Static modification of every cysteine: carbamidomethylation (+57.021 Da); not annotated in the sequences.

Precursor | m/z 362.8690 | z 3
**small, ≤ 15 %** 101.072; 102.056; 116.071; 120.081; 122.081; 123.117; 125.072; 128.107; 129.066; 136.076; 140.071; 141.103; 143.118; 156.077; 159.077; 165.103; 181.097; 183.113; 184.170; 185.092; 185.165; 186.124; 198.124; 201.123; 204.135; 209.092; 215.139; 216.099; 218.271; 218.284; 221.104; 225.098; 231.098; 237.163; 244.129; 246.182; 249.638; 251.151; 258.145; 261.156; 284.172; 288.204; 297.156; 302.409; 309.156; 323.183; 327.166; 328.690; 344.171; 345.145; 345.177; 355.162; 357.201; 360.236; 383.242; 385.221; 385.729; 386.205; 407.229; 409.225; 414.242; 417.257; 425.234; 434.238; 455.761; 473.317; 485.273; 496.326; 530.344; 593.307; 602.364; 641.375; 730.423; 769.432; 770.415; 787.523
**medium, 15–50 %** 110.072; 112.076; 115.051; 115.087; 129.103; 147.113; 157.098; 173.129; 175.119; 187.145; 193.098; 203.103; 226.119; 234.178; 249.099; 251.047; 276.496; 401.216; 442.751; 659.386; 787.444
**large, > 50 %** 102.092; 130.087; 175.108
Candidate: TTPQELK[GG]R
ID confidence: 99%
Could also be: n/a
Modifications: a diglycine remnant of ubiquitin on K7
Monoisotopic mass: 1085.5829 Da
Explained intensity: 25%
Cleavages seen: 6 of 7
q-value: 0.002
Organism: Homo sapiens
Precursor neutral mass: 1085.585 Da
Explained peaks: {"a(2)": 175.108, "y(4)": 659.386, "b(2)": 203.103, "y(1)": 175.119, "y(5)": 787.444, "y(6)(2+)": 442.751, "y(3)": 530.344, "y(5)-H2O(2+)": 385.221, "PQE internal": 355.162, "immonium Q": 101.072, "immonium E": 102.056, "y(2)": 417.257, "y(5)-NH3": 770.415, "y(6)-NH3(2+)": 434.238, "ELK[GG] internal": 485.273, "y(4)-H2O": 641.375, "y(5)-H2O": 769.432, "TPQ internal": 327.166, "b(2)-H2O": 185.092, "TPQ-H2O internal": 309.156}

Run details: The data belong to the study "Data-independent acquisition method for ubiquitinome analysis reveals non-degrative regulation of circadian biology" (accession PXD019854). Derived from Homo sapiens. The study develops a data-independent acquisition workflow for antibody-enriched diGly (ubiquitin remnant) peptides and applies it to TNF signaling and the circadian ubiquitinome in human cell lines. Enzyme: trypsin. Spectra were recorded on Q Exactive using HCD fragmentation.